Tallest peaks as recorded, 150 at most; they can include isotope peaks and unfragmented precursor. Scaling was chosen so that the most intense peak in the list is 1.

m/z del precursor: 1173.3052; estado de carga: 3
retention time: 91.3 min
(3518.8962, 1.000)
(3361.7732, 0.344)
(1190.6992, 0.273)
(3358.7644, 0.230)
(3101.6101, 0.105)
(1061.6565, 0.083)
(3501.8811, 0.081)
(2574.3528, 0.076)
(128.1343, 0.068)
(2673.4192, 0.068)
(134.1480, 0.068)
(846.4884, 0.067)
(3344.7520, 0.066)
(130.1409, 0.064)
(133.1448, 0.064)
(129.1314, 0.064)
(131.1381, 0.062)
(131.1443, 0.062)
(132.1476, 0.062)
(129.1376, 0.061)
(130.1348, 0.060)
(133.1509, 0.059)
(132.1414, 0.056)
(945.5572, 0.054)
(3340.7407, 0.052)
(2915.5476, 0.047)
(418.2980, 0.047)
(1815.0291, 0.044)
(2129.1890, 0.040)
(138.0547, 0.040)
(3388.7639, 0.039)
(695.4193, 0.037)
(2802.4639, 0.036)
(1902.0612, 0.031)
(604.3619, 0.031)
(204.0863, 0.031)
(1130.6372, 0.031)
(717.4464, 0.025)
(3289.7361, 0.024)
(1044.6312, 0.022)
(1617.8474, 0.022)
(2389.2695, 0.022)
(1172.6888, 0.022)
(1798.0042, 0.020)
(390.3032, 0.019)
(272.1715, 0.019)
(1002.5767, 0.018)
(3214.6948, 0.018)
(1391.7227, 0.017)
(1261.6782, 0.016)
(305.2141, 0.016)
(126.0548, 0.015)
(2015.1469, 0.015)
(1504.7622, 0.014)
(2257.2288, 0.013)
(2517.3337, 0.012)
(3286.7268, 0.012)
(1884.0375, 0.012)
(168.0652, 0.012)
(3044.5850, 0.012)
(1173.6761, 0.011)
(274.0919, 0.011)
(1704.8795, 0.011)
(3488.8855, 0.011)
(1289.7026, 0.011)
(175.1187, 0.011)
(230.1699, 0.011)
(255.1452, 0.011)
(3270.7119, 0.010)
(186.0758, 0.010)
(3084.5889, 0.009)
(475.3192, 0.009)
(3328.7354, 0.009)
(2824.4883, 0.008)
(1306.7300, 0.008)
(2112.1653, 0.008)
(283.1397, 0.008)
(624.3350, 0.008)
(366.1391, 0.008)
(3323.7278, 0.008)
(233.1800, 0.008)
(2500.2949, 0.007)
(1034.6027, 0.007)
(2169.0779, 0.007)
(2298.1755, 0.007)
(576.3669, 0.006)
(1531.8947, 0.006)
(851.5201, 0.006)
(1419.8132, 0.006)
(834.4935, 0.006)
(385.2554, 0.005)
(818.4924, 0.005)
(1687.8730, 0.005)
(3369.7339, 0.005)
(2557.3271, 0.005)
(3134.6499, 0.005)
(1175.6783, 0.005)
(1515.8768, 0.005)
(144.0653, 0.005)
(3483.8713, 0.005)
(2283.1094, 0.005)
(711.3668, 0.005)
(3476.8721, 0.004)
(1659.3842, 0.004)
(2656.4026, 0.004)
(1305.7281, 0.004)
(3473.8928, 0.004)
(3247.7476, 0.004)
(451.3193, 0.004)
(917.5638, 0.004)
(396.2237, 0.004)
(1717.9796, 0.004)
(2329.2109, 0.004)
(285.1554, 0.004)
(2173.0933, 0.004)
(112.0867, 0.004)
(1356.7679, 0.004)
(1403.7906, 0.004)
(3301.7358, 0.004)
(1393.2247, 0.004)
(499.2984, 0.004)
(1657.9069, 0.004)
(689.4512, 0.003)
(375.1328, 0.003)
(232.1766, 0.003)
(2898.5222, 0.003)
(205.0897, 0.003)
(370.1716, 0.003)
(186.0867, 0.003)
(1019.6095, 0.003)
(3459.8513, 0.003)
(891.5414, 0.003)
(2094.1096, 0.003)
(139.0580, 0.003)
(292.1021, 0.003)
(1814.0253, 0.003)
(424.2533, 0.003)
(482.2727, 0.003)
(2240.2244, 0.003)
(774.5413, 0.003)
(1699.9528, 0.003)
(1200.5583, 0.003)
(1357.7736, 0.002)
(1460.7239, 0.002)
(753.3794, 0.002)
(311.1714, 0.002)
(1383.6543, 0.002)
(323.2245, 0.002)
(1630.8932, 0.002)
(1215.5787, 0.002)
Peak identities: 175.1187 y1 | 272.1715 y2 | 385.2554 y3 | 499.2984 y4 | 695.4193 y6 | 851.5201 y7 | 1061.6565 y9 | 1190.6992 y10 | 1305.7281 y11 | 1531.8947 y13 | 1814.0253 y16 | 2257.2288 y20 | 418.2980 b1 | 475.3192 b2 | 604.3619 b3 | 717.4464 b4 | 846.4884 b5 | 945.5572 b6 | 1002.5767 b7 | 1130.6372 b8 | 1261.6782 b9 | 1504.7622 b11 | 1617.8474 b12 | 1704.8795 b13 | 255.1452 y2-NH3 | 482.2727 y4-NH3 | 834.4935 y7-NH3 | 1044.6312 y9-NH3 | 1699.9528 y15-NH3 | 1884.0375 y17-NH3 | 390.3032 a1 | 576.3669 a3 | 689.4512 a4 | 818.4924 a5 | 917.5638 a6 | 283.1397 PGQ internal | 285.1554 VGQ internal | 311.1714 PVN internal | 370.1716 SPGQ internal | 375.1328 MEN internal | 396.2237 PGQI internal | 424.2533 PVNI internal | 624.3350 PGQIID internal | 112.0867 imm. R-NH3 | 305.2141 intact tag | 128.1343 reporter ion | 129.1314 reporter ion | 129.1376 reporter ion | 130.1348 reporter ion | 130.1409 reporter ion | 131.1381 reporter ion | 131.1443 reporter ion | 132.1414 reporter ion | 132.1476 reporter ion | 133.1448 reporter ion | 133.1509 reporter ion | 134.1480 reporter ion
Rank 1: (tmtpro)-IGELEVGQMENISPGQIIDEPIRPVNIPR, 0.99
Molecular formula: C148[13C]7H258N40[15N]2O48S; Calculated mass: 3516.8935 Da; Mass error: +0.1 ppm; Share of listed intensity explained: 37%; Source protein: Unconventional myosin-Va (Myo5a, Q9QYF3); Precursor neutral mass: 3516.894 Da; Order not shown by the fragments: E10-N11, P14-Q16, P21-I22, P24-V25

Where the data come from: The material is from Rattus norvegicus. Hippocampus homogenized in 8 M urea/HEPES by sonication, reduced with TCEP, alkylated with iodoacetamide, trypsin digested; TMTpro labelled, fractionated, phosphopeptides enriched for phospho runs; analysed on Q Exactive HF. Experimental condition: material: hippocampus; time: aged (70 weeks old at start); tmt mix: ethanol gavage and water gavage rats; fraction: 21. Digested with trypsin. Mass spectrometer: Q Exactive HF.